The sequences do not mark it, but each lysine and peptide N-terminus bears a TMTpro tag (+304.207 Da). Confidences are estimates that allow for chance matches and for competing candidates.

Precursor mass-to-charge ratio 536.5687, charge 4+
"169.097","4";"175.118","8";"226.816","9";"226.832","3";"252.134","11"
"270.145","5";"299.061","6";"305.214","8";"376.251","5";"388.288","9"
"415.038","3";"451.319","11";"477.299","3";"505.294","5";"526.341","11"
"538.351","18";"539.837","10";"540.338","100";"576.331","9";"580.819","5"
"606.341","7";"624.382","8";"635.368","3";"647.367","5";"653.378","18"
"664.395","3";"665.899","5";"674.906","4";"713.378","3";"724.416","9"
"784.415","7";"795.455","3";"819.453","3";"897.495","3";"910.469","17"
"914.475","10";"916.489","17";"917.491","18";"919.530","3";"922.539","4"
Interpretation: AEAAKPATAADSK
P(correct): 99%
PTMs: only the fixed ones | Chemical formula: C75[13C]21H162N18[15N]6O29 | Calculated monoisotopic mass: 2142.2466 Da | Error: -0.4 ppm | Bond coverage: 11 of 12 | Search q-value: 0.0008 | Order not shown by the fragments: P6-A7
Peaks accounted for:
"169.097","4" = internal PA;"175.118","8" = ?;"226.816","9" = ?;"226.832","3" = ?;"252.134","11" = internal PAT-H2O
"270.145","5" = internal PAT;"299.061","6" = ?;"305.214","8" = whole tag;"376.251","5" = b1;"388.288","9" = ?
"415.038","3" = ?;"451.319","11" = y1;"477.299","3" = a2;"505.294","5" = b2;"526.341","11" = ?
"538.351","18" = y2;"539.837","10" = ?;"540.338","100" = b5²⁺;"576.331","9" = b3;"580.819","5" = ?
"606.341","7" = ?;"624.382","8" = b7²⁺;"635.368","3" = y3-H2O;"647.367","5" = b4;"653.378","18" = y3
"664.395","3" = ?;"665.899","5" = b8-H2O²⁺;"674.906","4" = b8²⁺;"713.378","3" = ?;"724.416","9" = y4
"784.415","7" = ?;"795.455","3" = y5;"819.453","3" = ?;"897.495","3" = ?;"910.469","17" = ?
"914.475","10" = ?;"916.489","17" = ?;"917.491","18" = ?;"919.530","3" = ?;"922.539","4" = ?

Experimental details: Enzyme used for proteolysis: trypsin. Source instrument: Orbitrap Fusion Lumos.